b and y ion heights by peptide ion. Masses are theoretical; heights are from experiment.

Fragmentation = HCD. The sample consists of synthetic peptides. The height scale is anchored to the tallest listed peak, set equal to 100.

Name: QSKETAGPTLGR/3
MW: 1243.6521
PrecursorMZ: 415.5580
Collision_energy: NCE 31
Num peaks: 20
173.116 2 y3 2+
175.119 15 y1
216.098 2 b2
232.140 32 y2
272.166 57 y5 2+
300.677 4 y6 2+
345.224 64 y3
386.719 3 y8 2+
446.272 100 y4
473.235 3 b4
515.288 2 y10 2+
543.325 53 y5
558.804 2 y11 2+
574.283 5 b5
600.346 45 y6
645.320 2 b6
671.383 9 y7
702.342 4 b7
772.431 6 y8
901.474 4 y9

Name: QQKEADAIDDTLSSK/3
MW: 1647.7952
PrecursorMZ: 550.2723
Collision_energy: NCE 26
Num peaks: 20
147.113 2 y1
234.145 4 y2
257.124 2 b2
321.177 7 y3
350.667 3 b6 2+
383.185 2 y7 2+
386.185 11 b7 2+
434.261 3 y4
439.727 7 y8 2+
442.727 3 b8 2+
500.241 2 b9 2+
535.309 10 y5
568.278 5 y11 2+
650.336 20 y6
696.846 5 y13 2+
700.326 3 b6
765.362 100 y7
771.363 19 b7
878.447 16 y8
949.484 4 y9

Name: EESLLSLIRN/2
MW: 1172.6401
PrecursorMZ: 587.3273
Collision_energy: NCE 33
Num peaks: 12
133.061 1 y1
259.092 14 b2
289.162 12 y2
346.124 11 b3
402.246 14 y3
459.209 4 b4
515.330 18 y4
602.362 100 y5
715.446 75 y6
828.530 13 y7
915.562 40 y8
1044.605 2 y9

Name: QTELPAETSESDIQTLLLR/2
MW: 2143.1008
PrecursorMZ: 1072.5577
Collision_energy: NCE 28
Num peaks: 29
175.119 8 y1
230.114 28 b2
288.203 9 y2
359.156 58 b3
401.287 14 y3
472.240 49 b4
514.371 5 y4
569.293 3 b5
615.419 9 y5
640.330 5 b6
743.477 14 y6
769.373 9 b7
836.941 100 y15 2+
856.561 13 y7
870.420 5 b8
893.483 27 y16 2+
958.005 2 y17 2+
971.588 8 y8
1008.528 4 y18 2+
1058.620 22 y9
1086.495 1 b10
1187.663 12 y10
1274.695 27 y11
1288.554 1 b12
1375.743 38 y12
1504.785 12 y13
1575.822 7 y14
1672.875 74 y15
1785.959 3 y16

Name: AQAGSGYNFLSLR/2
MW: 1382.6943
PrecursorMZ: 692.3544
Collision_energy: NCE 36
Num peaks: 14
136.074 6 immonium Y
175.119 21 y1
200.103 80 b2
271.140 12 b3
288.203 6 y2
375.235 21 y3
488.319 15 y4
635.388 15 y5
749.430 24 y6
912.494 15 y7
969.515 33 y8
1056.547 22 y9
1113.569 62 y10
1184.606 100 y11

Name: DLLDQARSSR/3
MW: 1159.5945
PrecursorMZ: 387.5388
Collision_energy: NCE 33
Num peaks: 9
175.119 7 y1
229.118 11 b2
262.151 2 y2
288.664 3 y5 2+
349.183 6 y3
352.694 59 y6 2+
410.207 43 y7 2+
466.749 100 y8 2+
523.291 2 y9 2+

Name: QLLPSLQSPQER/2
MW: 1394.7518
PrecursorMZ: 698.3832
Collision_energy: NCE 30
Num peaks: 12
175.119 2 y1
242.150 26 b2
355.234 24 b3
521.270 28 y9 2+
529.273 6 y4
577.812 10 y10 2+
616.305 10 y5
744.363 11 y6
857.448 6 y7
944.480 9 y8
1041.532 100 y9
1154.616 14 y10